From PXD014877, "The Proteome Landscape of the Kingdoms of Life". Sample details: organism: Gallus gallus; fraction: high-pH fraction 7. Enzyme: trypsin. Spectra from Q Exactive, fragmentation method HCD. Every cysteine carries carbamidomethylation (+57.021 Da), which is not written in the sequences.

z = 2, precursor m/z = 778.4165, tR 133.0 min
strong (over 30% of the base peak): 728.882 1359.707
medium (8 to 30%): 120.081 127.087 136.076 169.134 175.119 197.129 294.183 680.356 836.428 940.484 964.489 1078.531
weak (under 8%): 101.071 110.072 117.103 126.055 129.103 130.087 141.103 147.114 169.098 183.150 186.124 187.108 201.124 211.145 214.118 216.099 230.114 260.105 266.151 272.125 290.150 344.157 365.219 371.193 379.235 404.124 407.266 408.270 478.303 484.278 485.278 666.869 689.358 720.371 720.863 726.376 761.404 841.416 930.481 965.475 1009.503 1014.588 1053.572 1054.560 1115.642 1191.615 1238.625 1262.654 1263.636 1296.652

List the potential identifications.
VPPAINQFSQALDR
Conf.: very high, 99%
Next best: none

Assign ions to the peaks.
728.88 y13++, 1359.71 y12, 169.13 a2, 197.13 b2, 1078.53 y9, 175.12 y1, 680.36 y12++, 120.08 Imm-F, 294.18 b3, 964.49 y8, 836.43 y7, 169.10 internal-PA, 1191.62 y10, 1262.65 y11, 290.15 y2, 216.10 internal-SQ, 379.24 internal-PPAI, 689.36 y6, 720.37 y13-NH3++, 365.22 b4, 101.07 Imm-Q, 478.30 b5, 141.10 internal-PA-CO, 266.15 internal-PPA

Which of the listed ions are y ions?
y1, y2, y6, y7, y8, y9, y10, y11, y12 and y13.